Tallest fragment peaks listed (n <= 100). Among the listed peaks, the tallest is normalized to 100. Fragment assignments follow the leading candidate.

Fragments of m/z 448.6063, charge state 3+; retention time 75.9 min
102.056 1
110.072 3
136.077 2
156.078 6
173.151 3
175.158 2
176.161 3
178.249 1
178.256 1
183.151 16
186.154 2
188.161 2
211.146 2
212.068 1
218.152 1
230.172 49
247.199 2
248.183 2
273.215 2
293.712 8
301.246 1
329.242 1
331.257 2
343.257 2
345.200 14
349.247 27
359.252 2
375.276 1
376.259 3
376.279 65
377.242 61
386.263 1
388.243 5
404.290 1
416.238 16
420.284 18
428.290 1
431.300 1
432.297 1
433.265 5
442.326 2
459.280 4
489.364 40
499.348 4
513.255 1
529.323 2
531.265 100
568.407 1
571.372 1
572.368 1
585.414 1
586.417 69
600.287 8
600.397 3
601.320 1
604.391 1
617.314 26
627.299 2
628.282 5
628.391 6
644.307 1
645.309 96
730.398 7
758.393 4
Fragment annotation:
| m/z | ion |
|---|---|
| 376.279 | y1 |
| 489.364 | y2 |
| 586.417 | y3 |
| 293.712 | y3 2+ |
| 345.200 | b1 |
| 416.238 | b2 |
| 531.265 | b3 |
| 645.309 | b4 |
| 758.393 | b5 |
| 359.252 | y1-NH3 |
| 568.407 | y3-H2O |
| 513.255 | b3-H2O |
| 627.299 | b4-H2O |
| 628.282 | b4-NH3 |
| 388.243 | a2 |
| 617.314 | a4 |
| 730.398 | a5 |
| 183.151 | internal IP-CO |
| 211.146 | internal IP |
| 230.172 | intact tag |
Leading candidate: [TMT6plex]-DADNIPIK[TMT6plex]
Confidence: very strong
Chemical formula: C54[13C]8H104N12[15N]2O18; Calculated mass: 1342.7862 Da; Explained intensity: 73%; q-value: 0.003; Source protein: Swt1-like HEPN domain-containing protein (Dhaf_0639, B8FV58); Residues whose order the peaks leave open: none

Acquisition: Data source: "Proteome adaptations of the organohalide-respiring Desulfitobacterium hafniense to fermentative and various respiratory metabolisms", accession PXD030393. The sample under study is from Desulfitobacterium hafniense DCB-2. Recorded for this sample: strain: DCB-2; material: cells; extract: OFF-Gel peptide fraction; fraction: 01. Peptides were produced with trypsin as the protease. MS2 spectra: HCD, acquired on Orbitrap Fusion Lumos.